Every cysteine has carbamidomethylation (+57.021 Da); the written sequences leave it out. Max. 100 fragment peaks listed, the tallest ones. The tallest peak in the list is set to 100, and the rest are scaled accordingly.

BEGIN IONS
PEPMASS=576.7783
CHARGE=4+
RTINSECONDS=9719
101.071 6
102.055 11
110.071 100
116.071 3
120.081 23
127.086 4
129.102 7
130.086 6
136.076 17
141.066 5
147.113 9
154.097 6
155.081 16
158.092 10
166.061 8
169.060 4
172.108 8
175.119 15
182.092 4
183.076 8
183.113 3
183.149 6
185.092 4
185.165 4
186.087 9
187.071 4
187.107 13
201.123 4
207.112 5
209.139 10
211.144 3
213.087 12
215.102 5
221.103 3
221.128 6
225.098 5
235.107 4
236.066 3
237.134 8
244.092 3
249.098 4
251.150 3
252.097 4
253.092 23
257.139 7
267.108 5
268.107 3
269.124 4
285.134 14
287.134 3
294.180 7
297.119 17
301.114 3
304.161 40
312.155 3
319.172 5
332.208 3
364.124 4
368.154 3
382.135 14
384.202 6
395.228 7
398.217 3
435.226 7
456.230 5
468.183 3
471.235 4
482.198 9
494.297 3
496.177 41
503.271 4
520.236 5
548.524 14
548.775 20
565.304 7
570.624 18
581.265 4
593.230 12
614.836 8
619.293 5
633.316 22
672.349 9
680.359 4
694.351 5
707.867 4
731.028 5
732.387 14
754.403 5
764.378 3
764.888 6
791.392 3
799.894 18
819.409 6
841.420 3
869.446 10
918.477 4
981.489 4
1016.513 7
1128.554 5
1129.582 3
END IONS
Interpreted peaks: imm H (110.071); b4 (496.177); b2 (253.092); imm F (120.081); y11²⁺ (633.316); y14²⁺ (799.894); imm Y (136.076); b5²⁺ (297.119); b3 (382.135); b5 (593.230); imm E (102.055); y1 (147.113); y2 (294.180); y1-H2O (129.102); y3 (395.228); internal VHF (384.202); y1-NH3 (130.086); a2 (225.098); y10 (1128.554); y6 (680.359); y9 (981.489); internal AYVH (471.235); b3-H2O (364.124); y13²⁺ (764.378); a4 (468.183); y7-H2O (791.392); y4 (494.297)
Shortlist:
* DHENPLAYVHFTAEGEVTFK (prob. 0.99)
Calculated mass: 2303.0859 Da
Mass error: -0.8 ppm
Intensity explained: 43%
Backbone bonds with an ion: 14 of 19
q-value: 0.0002
Taxon: Brugia malayi
Measured neutral mass: 2303.084 Da
Probable second peptide in the scan: IPDVENEPIEHLVTVYHSGR (4+), giving y1 (175.119); b2 (211.144); y3 (319.172); y4 (456.230); y5 (619.293); y7 (819.409); y8 (918.477)

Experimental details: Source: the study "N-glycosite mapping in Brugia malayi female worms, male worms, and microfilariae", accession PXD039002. The sample is from Brugia malayi. Worm lysis in SDS/DTT, FASP trypsin digestion, optional Fbs1-GYR N-glycopeptide enrichment, PNGase F deglycosylation in 18O water; nanoLC C18 (Aurora 25 cm) 180 min gradient, Q Exactive, top-10 stepped-energy HCD, technical triplicates. The sample: material: whole worms; time: adult male; treatment: PNGase F deglycosylation in 18O water; extract: total tryptic peptides (no enrichment). The peptides come from proteins digested with trypsin. Measured on Q Exactive.